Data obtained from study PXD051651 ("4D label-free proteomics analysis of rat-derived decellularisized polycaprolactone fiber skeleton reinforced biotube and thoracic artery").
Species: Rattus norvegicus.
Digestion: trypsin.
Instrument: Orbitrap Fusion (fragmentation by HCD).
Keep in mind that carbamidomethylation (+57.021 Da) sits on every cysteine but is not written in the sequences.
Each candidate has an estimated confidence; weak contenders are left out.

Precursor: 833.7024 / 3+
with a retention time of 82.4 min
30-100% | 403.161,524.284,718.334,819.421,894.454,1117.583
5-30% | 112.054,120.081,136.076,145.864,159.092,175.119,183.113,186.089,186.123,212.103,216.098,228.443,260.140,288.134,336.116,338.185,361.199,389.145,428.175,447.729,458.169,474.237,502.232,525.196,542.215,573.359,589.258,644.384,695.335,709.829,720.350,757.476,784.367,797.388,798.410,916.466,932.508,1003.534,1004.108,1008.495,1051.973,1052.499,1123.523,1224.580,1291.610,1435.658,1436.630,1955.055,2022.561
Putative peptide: [Delta:H(2)C(2)]-NFDVSWDSSPNTDNPCLSVYR
Confidence: 90%
Calculated monoisotopic mass: 2498.0809 Da
Error: +1.8 ppm
Share of listed intensity explained: 62%
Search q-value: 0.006
Protein's organism: Rattus norvegicus
Stretches of unproven order: N1-F2, W6-S9, P10-N11, C16-L17, S18-V19
Interpreted peaks:
| m/z | ion |
|---|---|
| 175.119 | y1 +R |
| 338.185 | y2 +Y |
| 524.284 | y4 +SV |
| 797.388 | y6 +CL |
| 894.454 | y7 +P |
| 447.729 | y7(2+) |
| 1008.495 | y8 +N |
| 1123.523 | y9 +D |
| 1224.580 | y10 +T |
| 1435.658 | y12 +PN |
| 718.334 | y12(2+) |
| 288.134 | b2 +[Delta:H(2)C(2)]-NF |
| 403.161 | b3 +D |
| 502.232 | b4 +V |
| 589.258 | b5 +S |
| 709.829 | y12-NH3(2+) |
| 260.140 | a2 |
| 474.237 | a4 |
| 212.103 | int. PN |
| 216.098 | int. NT |
| 389.145 | int. SWD |
| 428.175 | int. PNTD |
| 120.081 | F immonium |
| 136.076 | Y immonium |
| 159.092 | W immonium |